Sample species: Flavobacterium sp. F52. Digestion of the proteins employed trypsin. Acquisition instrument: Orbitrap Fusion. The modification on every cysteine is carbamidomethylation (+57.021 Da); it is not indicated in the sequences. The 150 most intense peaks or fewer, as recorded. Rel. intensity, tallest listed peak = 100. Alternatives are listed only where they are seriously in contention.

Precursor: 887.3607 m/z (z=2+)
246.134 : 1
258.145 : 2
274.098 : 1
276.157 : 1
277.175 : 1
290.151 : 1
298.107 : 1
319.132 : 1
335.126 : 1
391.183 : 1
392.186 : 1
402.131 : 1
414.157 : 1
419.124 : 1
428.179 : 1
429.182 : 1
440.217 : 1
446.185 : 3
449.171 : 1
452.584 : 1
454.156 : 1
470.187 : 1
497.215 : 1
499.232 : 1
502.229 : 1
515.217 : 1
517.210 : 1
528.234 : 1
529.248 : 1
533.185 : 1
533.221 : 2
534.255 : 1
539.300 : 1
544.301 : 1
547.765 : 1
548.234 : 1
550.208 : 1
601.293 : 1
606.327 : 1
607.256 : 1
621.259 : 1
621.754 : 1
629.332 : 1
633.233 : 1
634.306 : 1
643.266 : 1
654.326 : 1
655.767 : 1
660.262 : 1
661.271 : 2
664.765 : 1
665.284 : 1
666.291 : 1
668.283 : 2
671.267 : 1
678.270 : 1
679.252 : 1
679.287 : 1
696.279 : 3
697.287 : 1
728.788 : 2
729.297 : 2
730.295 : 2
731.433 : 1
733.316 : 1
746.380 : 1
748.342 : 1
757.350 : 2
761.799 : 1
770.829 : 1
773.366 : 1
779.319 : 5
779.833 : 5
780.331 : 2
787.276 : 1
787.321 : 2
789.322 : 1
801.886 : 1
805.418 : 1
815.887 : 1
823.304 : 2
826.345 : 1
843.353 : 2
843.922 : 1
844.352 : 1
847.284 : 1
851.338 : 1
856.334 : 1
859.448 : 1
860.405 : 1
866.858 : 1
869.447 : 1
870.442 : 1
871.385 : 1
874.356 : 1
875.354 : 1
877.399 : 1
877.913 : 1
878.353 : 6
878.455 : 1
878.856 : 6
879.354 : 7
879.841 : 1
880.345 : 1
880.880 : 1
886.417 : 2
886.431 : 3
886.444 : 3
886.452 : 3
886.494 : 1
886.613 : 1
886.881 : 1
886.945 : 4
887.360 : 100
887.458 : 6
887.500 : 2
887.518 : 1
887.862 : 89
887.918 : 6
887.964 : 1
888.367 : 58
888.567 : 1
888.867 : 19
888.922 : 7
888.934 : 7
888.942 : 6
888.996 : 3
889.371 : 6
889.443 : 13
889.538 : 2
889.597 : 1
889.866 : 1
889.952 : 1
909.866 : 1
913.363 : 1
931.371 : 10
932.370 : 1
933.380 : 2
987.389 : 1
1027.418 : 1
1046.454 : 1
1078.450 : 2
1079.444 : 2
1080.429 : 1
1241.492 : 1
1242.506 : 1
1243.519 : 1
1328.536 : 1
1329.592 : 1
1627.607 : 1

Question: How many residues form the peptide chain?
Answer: 16 residues.

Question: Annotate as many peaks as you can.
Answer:
276.157 → y2 +EK
391.183 → y3 +D
528.234 → y4 +H
643.266 → y5 +D
787.321 → y7 +GS
874.356 → y8 +S
931.371 → y9 +G
1078.450 → y10 +F
1241.492 → y11 +Y
621.259 → y11 2+
1328.536 → y12 +S
664.765 → y12 2+
728.788 → y13 2+ +Q
779.319 → y14 2+ +T
446.185 → b4
533.221 → b5 +S
696.279 → b6 +Y
843.353 → b7 +F
987.389 → b9 +GS
1627.607 → b15
258.145 → y2-H2O
856.334 → y8-H2O
913.363 → y9-H2O
655.767 → y12-H2O 2+
428.179 → b4-H2O
515.217 → b5-H2O
678.270 → b6-H2O
679.252 → b6-NH3
668.283 → a6
878.353 → parent-H2O 2+
887.360 → parent 2+
429.182 → b4-H2O isotope
697.287 → b6 isotope
844.352 → b7 isotope
875.354 → y8 isotope
878.856 → parent-H2O 2+ isotope
879.354 → parent-H2O 2+ 2nd isotope
932.370 → y9 isotope
1242.506 → y11 isotope
1243.519 → y11 2nd isotope

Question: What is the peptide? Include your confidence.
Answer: TDTQSYFGSGSDHDEK
ID confidence: 99%

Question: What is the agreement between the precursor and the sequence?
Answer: Referenced to the computed m/z of 887.3636, the error is -3.2 ppm.